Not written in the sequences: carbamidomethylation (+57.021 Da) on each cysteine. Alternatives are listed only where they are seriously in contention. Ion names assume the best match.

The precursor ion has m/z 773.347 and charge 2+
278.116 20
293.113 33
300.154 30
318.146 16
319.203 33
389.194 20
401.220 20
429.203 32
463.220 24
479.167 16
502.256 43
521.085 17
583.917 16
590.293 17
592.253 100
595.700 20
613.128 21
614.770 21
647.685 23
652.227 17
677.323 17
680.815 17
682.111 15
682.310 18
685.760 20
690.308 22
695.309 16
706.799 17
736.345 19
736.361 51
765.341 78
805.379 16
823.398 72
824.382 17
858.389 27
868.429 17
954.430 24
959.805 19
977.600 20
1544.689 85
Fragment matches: 502.256 [y5], 736.361 [y7], 823.398 [y8], 954.430 [y9], 300.154 [b3], 463.220 [b4], 592.253 [b5], 805.379 [y8-H2O], 614.770 [y11-H2O²⁺]
What it could be: {"ADIYEMSFSPNGSK": "fairly confident, 90%"}
Molecular formula: C67H100N16O24S; From protein: SVP1-like protein 2 (HSV2, P50079); Organism: Saccharomyces cerevisiae; Neutral mass: 1544.679 Da; Residues whose order the peaks leave open: A1-I3, F8-S9, P10-K14

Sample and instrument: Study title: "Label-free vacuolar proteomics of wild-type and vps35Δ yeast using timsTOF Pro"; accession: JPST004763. Source organism: Saccharomyces cerevisiae. Recorded for this sample: strain: BY4741; material: isolated vacuoles; genotype: vps35 deletion; time: stationary phase. Protein cleavage by trypsin. The peptides were measured on timsTOF Pro.